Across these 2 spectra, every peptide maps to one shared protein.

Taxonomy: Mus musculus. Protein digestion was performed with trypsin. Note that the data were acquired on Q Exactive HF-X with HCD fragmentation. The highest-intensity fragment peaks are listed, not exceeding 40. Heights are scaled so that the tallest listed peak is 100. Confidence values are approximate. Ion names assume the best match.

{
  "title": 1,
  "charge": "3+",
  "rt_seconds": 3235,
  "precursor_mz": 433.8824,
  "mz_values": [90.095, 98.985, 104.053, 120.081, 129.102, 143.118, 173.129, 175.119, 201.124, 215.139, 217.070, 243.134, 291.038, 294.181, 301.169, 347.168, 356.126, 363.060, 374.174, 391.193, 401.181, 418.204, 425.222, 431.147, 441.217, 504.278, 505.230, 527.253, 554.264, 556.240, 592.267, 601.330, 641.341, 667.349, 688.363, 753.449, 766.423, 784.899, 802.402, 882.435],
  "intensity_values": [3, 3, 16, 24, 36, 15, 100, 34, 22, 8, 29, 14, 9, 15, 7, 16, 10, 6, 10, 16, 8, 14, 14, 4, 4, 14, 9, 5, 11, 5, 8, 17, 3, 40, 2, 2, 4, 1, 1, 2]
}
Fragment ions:
y(1) +R	175.12
y(3) +TD	391.19
y(4) +L	504.28
y(5) +P	601.33
y(5)++	301.17
y(6) +S	688.36
y(7) +N	802.40
b(3) +VWD	401.18
y(8)-NH3	882.44
y(10)-NH3++	592.27
Possible peptides: {"VWDPNSPLTDR": "99%"}

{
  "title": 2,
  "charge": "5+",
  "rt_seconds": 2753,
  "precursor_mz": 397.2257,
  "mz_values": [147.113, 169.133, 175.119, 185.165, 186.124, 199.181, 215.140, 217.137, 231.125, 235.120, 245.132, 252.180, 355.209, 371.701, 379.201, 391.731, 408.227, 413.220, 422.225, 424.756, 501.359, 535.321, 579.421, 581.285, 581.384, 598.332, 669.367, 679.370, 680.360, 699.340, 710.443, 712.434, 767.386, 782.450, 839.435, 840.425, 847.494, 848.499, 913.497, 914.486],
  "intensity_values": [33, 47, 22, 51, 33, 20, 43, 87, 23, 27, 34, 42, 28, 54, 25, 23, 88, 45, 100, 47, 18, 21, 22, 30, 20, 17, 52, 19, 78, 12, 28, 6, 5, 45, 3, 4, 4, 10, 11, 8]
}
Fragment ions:
y(1) +K	147.11
y(3) +HA	355.21
y(5) +DK	598.33
y(6) +A	669.37
y(7) +L	782.45
y(7)++	391.73
y(8) +M	913.50
b(6)++	371.70
b(7)++ +T	422.23
b(7)-H2O++	413.22
Possible peptides: {"RRDISNTLIMLADKHAK": "99%"}

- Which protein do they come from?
  Metastasis-associated protein MTA3 (Mta3, Q924K8).

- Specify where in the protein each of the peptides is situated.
  RRDISNTLIMLADKHAK (48-64), VWDPNSPLTDR (180-190).

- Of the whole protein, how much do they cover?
  28 of 591 residues covered (5%).